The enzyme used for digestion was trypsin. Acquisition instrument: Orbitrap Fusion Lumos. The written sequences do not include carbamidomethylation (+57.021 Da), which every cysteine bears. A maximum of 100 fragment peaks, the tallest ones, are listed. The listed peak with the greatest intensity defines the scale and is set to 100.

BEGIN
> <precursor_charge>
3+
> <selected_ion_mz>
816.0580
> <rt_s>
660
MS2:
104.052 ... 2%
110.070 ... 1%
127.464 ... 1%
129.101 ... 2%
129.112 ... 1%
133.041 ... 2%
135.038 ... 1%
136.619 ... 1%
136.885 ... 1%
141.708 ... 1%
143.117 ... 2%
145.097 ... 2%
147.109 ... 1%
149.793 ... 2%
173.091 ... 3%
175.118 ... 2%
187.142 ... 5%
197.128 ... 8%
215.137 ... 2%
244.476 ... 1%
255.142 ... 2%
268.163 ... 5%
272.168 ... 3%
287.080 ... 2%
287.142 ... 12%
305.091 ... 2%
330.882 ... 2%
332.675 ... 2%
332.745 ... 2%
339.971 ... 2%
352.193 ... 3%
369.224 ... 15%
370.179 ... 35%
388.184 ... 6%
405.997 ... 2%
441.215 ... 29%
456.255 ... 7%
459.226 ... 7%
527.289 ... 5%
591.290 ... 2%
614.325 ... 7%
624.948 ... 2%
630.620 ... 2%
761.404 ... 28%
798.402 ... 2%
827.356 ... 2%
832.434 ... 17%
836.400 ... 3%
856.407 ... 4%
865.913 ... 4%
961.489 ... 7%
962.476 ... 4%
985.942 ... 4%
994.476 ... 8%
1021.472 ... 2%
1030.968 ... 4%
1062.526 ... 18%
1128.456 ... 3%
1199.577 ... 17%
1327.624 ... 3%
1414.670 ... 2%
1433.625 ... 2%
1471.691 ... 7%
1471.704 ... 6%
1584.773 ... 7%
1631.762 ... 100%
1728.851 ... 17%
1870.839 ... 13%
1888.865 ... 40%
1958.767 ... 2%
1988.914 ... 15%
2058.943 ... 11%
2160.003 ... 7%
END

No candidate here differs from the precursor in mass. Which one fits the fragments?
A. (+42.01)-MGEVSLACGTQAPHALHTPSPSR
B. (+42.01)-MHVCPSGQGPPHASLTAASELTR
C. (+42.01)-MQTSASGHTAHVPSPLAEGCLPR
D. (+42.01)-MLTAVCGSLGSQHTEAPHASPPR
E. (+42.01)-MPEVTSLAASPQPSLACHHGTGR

D, which is (+42.01)-MLTAVCGSLGSQHTEAPHASPPR. Per candidate, the matched b and y ions number 2 for A, 1 for B, 2 for C, 24 for D and 1 for E.

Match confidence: very high
Assigned peaks: 104.052 imm. M; 110.070 imm. H; 129.112 imm. R; 133.041 imm. C(cam); 145.097 TA-CO internal; 173.091 TA internal; 175.118 y1; 187.142 LT-CO internal; 197.128 LT-H2O internal; 215.137 LT internal; 255.142 y2-NH3; 272.168 y2; 287.080 CGS-H2O internal; 287.142 b2; 305.091 CGS internal; 332.675 y6²⁺; 352.193 y3-NH3; 369.224 y3; 370.179 b3-H2O; 388.184 b3; 441.215 b4-H2O; 456.255 y4; 459.226 b4; 527.289 y5; 591.290 y11-H2O²⁺; 761.404 y7; 832.434 y8; 836.400 y16²⁺; 856.407 y17-NH3²⁺; 961.489 y9; 985.942 y19-NH3²⁺; 994.476 y19²⁺; 1021.472 y20-NH3²⁺; 1030.968 b20-NH3²⁺; 1062.526 y10; 1199.577 y11; 1327.624 y12; 1414.670 y13; 1471.704 y14; 1584.773 y15; 1728.851 y17; 1870.839 y18-H2O; 1888.865 y18; 2058.943 y20; 2160.003 y21